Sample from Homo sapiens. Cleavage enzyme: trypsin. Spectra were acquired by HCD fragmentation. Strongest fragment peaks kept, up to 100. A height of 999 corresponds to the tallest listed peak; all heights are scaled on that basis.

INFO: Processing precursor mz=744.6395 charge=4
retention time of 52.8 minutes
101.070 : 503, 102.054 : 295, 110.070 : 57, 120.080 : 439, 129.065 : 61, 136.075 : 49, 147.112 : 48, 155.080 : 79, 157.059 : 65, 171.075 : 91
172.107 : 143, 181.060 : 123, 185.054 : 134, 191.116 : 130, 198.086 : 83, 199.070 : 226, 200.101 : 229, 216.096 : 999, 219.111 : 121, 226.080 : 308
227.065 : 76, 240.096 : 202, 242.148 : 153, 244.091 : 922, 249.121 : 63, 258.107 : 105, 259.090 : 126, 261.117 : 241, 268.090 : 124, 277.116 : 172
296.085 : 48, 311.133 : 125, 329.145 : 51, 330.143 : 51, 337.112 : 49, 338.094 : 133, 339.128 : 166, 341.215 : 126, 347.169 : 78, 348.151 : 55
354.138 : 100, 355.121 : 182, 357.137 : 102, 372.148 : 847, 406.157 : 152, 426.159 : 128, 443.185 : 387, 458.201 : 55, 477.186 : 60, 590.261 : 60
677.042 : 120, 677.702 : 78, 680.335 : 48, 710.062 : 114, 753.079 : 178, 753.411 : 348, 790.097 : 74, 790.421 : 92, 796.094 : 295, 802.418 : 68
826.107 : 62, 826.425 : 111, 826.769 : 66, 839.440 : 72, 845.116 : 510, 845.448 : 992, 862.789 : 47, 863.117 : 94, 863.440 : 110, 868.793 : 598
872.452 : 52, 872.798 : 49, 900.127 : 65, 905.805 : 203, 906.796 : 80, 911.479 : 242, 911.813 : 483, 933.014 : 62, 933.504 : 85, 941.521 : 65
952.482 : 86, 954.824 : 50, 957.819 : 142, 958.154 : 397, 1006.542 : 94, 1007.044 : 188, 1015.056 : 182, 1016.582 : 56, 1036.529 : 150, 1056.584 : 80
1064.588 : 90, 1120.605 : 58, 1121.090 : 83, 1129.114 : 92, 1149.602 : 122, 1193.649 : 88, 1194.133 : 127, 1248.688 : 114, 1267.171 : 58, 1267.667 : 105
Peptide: NEQAFEEVFQNANFRSFIFRVRVK 90%
Elemental formula: C136H203N39O37
Calculated monoisotopic mass: 2974.5202 Da
Mass error: +2.9 ppm
Bonds covered: 9 of 23
Species: Homo sapiens
Measured neutral mass: 2974.529 Da
Order not shown by the fragments: N1-E2, Q10-V23
Fragment matches: a2 216.096, y20+++ 13C 845.448, b2 244.091, b3 372.148, y21+++ 868.793, y20+++ 845.116, imm Q 101.070, y22+++ 13C 911.813, imm F 120.080, b4 443.185, y18+++ 13C 753.411, b2-H2O 226.080, imm E 102.054, y19+++ 796.094, y22+++ 911.479, QA internal 200.101, EQ-H2O internal 240.096, y16-NH3++ 13C 1007.044, y16++ 1015.056, b3-NH3 355.121, y18+++ 753.079, FE internal 277.116, FEE internal 406.157, QA-CO internal 172.107, AF-CO internal 191.116, b4-NH3 426.159, EE internal 259.090, EQA-H2O internal 311.133, AF internal 219.111, y16+++ 677.042, y17+++ 710.062, EQ internal 258.107, y20++ 13C 1267.667, b3-H2O 354.138, y16-NH3++ 1006.542, y18++ 1129.114, y17++ 1064.588, QAF internal 347.169, b2-NH3 227.065, y15++ 941.521, FE-CO internal 249.121, y15-NH3++ 933.014, y20++ 1267.171, y18-NH3++ 1120.605, AFE internal 348.151, EQA internal 329.145, AFE-H2O internal 330.143, y1 147.112